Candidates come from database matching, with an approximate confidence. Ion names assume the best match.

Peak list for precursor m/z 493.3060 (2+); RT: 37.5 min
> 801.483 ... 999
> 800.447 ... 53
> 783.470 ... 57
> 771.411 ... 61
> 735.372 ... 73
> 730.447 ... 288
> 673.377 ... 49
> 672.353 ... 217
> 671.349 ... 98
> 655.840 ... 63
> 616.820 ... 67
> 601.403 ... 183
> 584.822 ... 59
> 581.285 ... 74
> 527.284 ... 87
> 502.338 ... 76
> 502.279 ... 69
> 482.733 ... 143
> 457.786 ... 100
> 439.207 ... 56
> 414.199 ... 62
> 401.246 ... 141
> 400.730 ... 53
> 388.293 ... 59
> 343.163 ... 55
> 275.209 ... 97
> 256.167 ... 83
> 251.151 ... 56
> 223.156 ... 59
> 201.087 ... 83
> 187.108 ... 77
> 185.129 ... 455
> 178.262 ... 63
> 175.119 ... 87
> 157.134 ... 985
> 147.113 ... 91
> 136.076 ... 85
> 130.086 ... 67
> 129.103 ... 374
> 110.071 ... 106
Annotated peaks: 147.113 -> y1, 275.209 -> y2, 388.293 -> y3, 502.338 -> y4, 601.403 -> y5, 730.447 -> y6, 801.483 -> y7, 401.246 -> y7++, 457.786 -> y8++, 185.129 -> b2, 256.167 -> b3, 129.103 -> y1-H2O, 130.086 -> y1-NH3, 783.470 -> y7-H2O, 157.134 -> a2, 201.087 -> AE internal, 343.163 -> EVN internal, 414.199 -> AEVN internal
Candidates:
1. ALAEVNLKK	99%
Modified residues: none | Molecular formula: C44H80N12O13 | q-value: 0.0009 | Neutral mass: 984.597 Da | Residues whose order the peaks leave open: none

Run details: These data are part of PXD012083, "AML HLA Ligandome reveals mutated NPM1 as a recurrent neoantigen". Sample organism: Homo sapiens. The study profiles HLA class I and class II (HLA-DR) ligandomes of primary acute myeloid leukemia tumor samples and two AML cell lines to look for endogenous neoantigens from recurrent shared mutations such as NPM1. Thirteen patient PBMC samples were each measured three times with complementary acquisition methods on an Orbitrap Elite, and the cell lines were measured on a Fusion Lumos. Sample conditions: clinical group: acute myeloid leukemia; extract: HLA-bound peptides (immunoprecipitation). Take into account that no protease digestion was applied to these peptides. MS2 fragmentation method: HCD.